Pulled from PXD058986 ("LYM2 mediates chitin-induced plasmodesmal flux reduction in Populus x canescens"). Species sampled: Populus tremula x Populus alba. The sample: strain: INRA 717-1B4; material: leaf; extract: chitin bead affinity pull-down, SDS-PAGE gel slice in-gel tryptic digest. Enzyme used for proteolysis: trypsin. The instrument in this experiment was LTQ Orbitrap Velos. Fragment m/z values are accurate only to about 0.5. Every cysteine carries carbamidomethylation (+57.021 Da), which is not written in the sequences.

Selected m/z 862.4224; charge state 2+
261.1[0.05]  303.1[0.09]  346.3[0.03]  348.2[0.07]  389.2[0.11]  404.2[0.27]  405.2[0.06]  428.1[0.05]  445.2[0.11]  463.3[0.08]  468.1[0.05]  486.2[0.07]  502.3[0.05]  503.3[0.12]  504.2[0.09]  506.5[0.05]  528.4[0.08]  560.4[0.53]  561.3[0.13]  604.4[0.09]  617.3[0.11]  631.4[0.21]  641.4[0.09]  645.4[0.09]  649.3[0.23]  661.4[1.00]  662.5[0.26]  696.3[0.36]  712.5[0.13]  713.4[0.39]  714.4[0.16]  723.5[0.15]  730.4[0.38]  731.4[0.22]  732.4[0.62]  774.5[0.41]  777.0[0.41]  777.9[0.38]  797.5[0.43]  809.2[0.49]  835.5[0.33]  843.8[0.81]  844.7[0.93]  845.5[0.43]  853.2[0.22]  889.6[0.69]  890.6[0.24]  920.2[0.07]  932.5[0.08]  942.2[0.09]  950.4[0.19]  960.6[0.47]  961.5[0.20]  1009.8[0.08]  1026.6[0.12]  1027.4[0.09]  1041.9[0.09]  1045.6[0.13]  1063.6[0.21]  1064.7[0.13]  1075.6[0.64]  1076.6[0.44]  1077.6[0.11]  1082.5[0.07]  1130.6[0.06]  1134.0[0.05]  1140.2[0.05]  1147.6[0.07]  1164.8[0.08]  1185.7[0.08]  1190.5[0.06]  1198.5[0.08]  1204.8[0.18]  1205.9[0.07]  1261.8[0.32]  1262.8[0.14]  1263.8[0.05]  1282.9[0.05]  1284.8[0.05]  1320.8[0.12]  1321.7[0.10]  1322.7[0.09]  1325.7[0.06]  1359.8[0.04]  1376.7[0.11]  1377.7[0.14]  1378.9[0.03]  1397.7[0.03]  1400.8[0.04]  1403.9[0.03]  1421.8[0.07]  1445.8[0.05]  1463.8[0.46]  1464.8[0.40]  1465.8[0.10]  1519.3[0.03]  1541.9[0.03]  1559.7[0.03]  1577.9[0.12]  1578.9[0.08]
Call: FISDGEDADITGVTGVK
Confidence: confident
Modified residues: none | Molecular formula: C74H118N18O29 | Matched intensity: 53% | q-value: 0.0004 | Order not fixed by the main ion series: F1-I2, G5-E6, G15-V16
Assignments: 261.1 is b2 | 303.1 is y3 | 348.2 is b3 | 404.2 is y4 | 405.2 is y4 iso1 | 445.2 is b4-H2O | 463.3 is b4 | 486.2 is y5-NH3 | 502.3 is b5-H2O | 503.3 is y5 | 560.4 is y6 | 561.3 is y6 iso1 | 631.4 is b6-H2O or y13++ | 649.3 is b6 | 661.4 is y7 | 662.5 is y7 iso1 | 723.5 is y15-H2O++ | 732.4 is y15++ | 774.5 is y8 | 835.5 is b8 | 889.6 is y9 | 890.6 is y9 iso1 | 932.5 is b9-H2O | 950.4 is b9 | 960.6 is y10 | 961.5 is y10 iso1 | 1045.6 is b10-H2O | 1063.6 is b10 | 1064.7 is b10 iso1 | 1075.6 is y11 | 1076.6 is y11 iso1 | 1261.8 is y13 | 1262.8 is y13 iso1 | 1320.8 is b13 | 1321.7 is b13 iso1 | 1376.7 is y14 | 1445.8 is y15-H2O | 1463.8 is y15 | 1464.8 is y15 iso1 | 1577.9 is b16 | 1578.9 is b16 iso1